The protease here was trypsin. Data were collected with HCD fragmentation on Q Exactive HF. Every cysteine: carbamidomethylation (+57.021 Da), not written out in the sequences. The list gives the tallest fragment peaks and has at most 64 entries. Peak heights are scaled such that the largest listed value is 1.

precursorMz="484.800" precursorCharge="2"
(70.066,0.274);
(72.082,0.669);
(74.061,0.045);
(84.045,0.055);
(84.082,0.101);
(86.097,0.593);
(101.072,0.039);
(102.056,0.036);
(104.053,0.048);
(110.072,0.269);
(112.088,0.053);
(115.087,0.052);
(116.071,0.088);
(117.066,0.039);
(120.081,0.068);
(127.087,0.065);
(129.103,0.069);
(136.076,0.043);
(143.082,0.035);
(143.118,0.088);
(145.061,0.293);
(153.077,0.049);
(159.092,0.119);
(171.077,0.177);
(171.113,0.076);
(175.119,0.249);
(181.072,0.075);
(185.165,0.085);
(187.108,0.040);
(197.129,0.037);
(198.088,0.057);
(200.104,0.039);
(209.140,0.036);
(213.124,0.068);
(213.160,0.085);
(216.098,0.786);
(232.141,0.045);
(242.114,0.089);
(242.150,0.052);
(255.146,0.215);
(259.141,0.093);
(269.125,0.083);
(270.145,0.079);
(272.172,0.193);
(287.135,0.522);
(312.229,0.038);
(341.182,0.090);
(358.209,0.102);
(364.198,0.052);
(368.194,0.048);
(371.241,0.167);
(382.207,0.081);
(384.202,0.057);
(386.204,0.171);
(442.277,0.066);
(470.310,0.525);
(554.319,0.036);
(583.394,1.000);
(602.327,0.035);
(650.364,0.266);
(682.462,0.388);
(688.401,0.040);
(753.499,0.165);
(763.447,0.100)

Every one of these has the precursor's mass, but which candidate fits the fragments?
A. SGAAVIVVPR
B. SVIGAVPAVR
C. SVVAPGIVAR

Final answer: A, SGAAVIVVPR. Counting the matched b and y ions gives 11 for A, 3 for B and 2 for C.

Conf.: 99%
Interpreted peaks: 175.119 -> y1, 272.172 -> y2, 371.241 -> y3, 470.310 -> y4, 583.394 -> y5, 682.462 -> y6, 753.499 -> y7, 145.061 -> b2, 216.098 -> b3, 287.135 -> b4, 386.204 -> b5, 255.146 -> y2-NH3, 198.088 -> b3-H2O, 269.125 -> b4-H2O, 368.194 -> b5-H2O, 117.066 -> a2, 259.141 -> a4, 358.209 -> a5, 115.087 -> int. AA-CO, 143.082 -> int. AA, 143.118 -> int. AV-CO, 171.113 -> int. AV, 185.165 -> int. VI-CO, 197.129 -> int. VP, 200.104 -> int. GAA, 213.160 -> int. VI, 242.150 -> int. AAV, 312.229 -> int. VIV, 70.066 -> imm. P, 72.082 -> imm. V, 86.097 -> imm. L/I, 112.088 -> imm. R-NH3